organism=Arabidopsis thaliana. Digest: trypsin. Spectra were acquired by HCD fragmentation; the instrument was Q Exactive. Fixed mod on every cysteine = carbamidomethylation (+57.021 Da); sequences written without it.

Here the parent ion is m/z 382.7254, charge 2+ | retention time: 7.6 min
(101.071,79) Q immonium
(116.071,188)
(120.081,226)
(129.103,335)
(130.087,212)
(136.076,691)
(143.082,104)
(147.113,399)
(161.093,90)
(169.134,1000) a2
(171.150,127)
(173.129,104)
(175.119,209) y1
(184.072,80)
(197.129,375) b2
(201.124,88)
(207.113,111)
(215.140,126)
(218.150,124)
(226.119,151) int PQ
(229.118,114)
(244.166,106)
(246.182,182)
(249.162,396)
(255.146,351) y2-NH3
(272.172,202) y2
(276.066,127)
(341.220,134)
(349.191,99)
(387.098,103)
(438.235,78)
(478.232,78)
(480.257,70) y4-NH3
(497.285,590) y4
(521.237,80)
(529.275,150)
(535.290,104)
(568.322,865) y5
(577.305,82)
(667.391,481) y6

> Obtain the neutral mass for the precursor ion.
First m/z − 1.00728, then × 2: 763.436 Da.

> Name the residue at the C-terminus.
Arginine (R)

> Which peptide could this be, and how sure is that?
PVAPQPR - near certain

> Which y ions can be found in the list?
y1, y2, y4, y5 and y6.

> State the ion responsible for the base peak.
m/z: 169.134 | Ion: a2 | Description: the first 2 residues (PV), charge 1+, minus CO

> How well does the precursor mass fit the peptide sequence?
The calculated value is m/z 382.7243, and the resulting error is +2.8 ppm.